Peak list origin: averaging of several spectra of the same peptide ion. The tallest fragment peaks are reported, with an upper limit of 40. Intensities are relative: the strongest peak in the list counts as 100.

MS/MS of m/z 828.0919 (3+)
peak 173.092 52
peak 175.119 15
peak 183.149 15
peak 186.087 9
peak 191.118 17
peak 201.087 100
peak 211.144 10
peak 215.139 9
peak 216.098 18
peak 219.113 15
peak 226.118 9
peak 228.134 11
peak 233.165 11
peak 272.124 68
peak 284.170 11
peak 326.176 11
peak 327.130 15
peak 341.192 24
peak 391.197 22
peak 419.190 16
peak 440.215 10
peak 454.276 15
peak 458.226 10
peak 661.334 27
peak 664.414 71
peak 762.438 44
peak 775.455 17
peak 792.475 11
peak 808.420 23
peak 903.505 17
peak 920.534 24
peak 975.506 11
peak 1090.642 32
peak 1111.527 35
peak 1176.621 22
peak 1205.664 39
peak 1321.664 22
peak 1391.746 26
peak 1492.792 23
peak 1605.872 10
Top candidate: AEAFLN[Deamidated]TELTWDGIQQPLLGHK (0.99)
PTMs: deamidation on N6
Calculated mass: 2481.2540 Da
Bonds covered: 14 of 21
From protein: Methionine--tRNA ligase (metG, P00959)
Position in protein: 503-524
Order not shown by the fragments: A1-E2, L5-E8, G13-I14, P17-L18, H21-K22
Peak identities:
mz,ion
284.17,y2
341.19,y3
454.28,y4
664.41,y6
792.48,y7
920.53,y8
1090.64,y10
1205.66,y11
1391.75,y12
1492.79,y13
1605.87,y14
201.09,b2
272.12,b3
419.19,b4
775.46,y7-NH3
903.51,y8-NH3
173.09,a2
391.20,a4
183.15,internal PL-CO
191.12,internal AF-CO
211.14,internal PL
215.14,internal LT
219.11,internal AF
226.12,internal QP

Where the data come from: The biological material was derived from Escherichia coli. Fragment ions were generated by HCD.